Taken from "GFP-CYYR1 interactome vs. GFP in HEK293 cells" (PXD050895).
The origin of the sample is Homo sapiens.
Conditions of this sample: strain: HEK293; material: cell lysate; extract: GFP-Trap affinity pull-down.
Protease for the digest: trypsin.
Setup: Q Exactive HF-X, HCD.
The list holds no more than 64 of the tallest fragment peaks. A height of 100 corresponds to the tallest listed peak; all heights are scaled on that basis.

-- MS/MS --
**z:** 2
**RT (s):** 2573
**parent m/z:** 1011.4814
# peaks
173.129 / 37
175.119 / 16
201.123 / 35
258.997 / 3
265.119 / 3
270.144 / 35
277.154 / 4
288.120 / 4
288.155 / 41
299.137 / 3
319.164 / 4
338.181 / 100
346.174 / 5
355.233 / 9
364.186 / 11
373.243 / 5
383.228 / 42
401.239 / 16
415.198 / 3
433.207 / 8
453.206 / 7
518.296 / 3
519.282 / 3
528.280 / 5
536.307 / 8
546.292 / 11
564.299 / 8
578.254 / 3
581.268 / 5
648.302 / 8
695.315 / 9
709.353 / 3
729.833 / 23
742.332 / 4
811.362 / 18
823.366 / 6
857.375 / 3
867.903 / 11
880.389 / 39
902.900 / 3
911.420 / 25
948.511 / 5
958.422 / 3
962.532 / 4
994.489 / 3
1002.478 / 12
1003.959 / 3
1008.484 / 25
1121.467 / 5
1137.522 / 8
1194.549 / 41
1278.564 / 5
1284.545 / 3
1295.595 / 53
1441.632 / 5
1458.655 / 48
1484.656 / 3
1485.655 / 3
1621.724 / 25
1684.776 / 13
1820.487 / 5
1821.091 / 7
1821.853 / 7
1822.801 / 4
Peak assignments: 173.129 a2 | 175.119 y1 | 201.123 b2 | 265.119 YT internal | 270.144 b3-H2O | 277.154 LY internal | 288.120 TGE internal | 288.155 b3 | 338.181 y2 | 346.174 SLY-H2O internal | 364.186 SLY internal | 373.243 a4 | 383.228 b4-H2O | 401.239 b4 | 453.206 y3 | 536.307 a5 | 546.292 b5-H2O | 564.299 b5 | 581.268 y4 | 648.302 y11²⁺ | 695.315 y5 | 709.353 b6-H2O | 729.833 y12²⁺ | 811.362 y13²⁺ | 823.366 y6 | 867.903 y14²⁺ | 880.389 y7 | 902.900 y15-NH3²⁺ | 911.420 y15²⁺ | 1002.478 precursor-H2O²⁺ | 1008.484 y8 | 1137.522 y9 | 1194.549 y10 | 1278.564 y11-NH3 | 1295.595 y11 | 1441.632 y12-NH3 | 1458.655 y12 | 1621.724 y13 | 1684.776 b15 | 1821.853 y15
Candidates, best first:
  SISLYYTGEKGQNQDYR [confident]
Elemental formula: C88H132N24O31
Mass error: -0.4 ppm
Intensity explained: 89%
Protein: Nucleolin (NCL, P19338)
Organism: Homo sapiens